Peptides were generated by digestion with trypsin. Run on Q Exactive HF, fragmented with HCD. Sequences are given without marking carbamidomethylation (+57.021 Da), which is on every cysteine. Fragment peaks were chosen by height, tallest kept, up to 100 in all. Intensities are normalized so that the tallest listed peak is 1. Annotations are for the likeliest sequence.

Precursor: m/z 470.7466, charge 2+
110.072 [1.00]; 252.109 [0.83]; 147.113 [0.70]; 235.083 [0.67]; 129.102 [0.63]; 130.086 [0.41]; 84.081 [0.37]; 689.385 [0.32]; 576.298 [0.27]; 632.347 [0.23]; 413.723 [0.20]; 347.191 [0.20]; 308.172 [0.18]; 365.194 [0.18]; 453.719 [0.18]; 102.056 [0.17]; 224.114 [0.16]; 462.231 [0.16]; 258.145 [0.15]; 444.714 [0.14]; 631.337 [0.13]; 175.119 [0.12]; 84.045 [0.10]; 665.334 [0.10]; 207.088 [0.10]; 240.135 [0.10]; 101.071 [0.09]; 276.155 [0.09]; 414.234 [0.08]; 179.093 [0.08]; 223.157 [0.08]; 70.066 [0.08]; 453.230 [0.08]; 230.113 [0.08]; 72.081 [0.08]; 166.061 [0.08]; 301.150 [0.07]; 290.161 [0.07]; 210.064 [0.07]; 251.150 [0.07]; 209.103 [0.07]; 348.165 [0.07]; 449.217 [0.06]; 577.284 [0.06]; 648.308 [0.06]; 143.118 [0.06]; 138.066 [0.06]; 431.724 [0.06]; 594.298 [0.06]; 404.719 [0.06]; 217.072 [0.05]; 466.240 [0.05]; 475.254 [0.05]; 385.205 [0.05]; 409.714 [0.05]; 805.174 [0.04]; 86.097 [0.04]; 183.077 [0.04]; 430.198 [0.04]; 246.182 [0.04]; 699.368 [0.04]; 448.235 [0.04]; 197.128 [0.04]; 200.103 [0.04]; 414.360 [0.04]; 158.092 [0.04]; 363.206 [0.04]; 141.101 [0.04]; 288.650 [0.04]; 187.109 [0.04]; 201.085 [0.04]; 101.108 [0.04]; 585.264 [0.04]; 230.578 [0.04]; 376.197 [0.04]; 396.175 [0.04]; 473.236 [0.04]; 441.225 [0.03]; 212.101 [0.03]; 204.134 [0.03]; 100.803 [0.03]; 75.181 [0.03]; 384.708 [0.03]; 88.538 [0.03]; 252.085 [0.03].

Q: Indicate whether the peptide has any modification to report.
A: No, none to report.

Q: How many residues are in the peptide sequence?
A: Length: 8 residues.

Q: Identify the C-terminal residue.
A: Residue: lysine (K).

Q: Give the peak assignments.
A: 147.11 y(1)+ +K, 276.16 y(2)+ +E, 347.19 y(3)+ +A, 475.25 y(4)+ +Q, 576.30 y(5)+ +T, 288.65 y(5)++, 689.39 y(6)+ +L, 413.72 y(7)++ +H, 252.11 b(2)+ +NH, 365.19 b(3)+ +L, 466.24 b(4)+ +T, 594.30 b(5)+ +Q, 665.33 b(6)+ +A, 129.10 y(1)-H2O+, 130.09 y(1)-NH3+, 258.15 y(2)-H2O+, 404.72 y(7)-H2O++, 235.08 b(2)-NH3+, 348.17 b(3)-NH3+, 448.24 b(4)-H2O+, 449.22 b(4)-NH3+, 648.31 b(6)-NH3+, 224.11 a(2)+, 462.23 prec-NH3++, 183.08 int. AE-H2O, 200.10 int. QA, 201.09 int. AE, 212.10 int. TQ-H2O, 223.16 int. HL-CO, 230.11 int. TQ, 251.15 int. HL, 301.15 int. TQA, 414.23 int. LTQA, 84.05 immonium E-H2O, 84.08 immonium K-NH3, 86.10 immonium L/I, 101.07 immonium Q, 101.11 immonium K, 102.06 immonium E, 110.07 immonium H

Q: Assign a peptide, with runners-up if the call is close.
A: NHLTQAEK
Confidence in the match: almost certain, 99%